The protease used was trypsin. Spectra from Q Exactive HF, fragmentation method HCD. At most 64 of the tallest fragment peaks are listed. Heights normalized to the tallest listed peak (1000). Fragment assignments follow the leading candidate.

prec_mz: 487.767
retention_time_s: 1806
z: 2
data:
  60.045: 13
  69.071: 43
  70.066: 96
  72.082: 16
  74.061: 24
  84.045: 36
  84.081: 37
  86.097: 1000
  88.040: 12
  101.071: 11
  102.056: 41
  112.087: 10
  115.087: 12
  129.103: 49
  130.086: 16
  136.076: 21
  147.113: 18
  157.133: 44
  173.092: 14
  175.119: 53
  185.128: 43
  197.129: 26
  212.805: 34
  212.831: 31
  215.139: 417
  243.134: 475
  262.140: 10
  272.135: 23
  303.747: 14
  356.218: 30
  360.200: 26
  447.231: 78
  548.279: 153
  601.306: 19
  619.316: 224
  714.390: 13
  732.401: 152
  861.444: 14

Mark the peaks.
{"y1": 175.12, "y3": 360.20, "y4": 447.23, "y5": 548.28, "y6": 619.32, "y7": 732.40, "y8": 861.44, "b2": 243.13, "b3": 356.22, "y2-NH3": 272.14, "y6-H2O": 601.31, "y7-H2O": 714.39, "a2": 215.14, "internal-IA-CO": 157.13, "internal-AT": 173.09, "internal-IA": 185.13, "S immonium": 60.05, "T immonium": 74.06, "E-H2O immonium": 84.05, "L/I immonium": 86.10, "E immonium": 102.06, "R-NH3 immonium": 112.09}

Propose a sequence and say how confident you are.
* IEIATSANR | 99%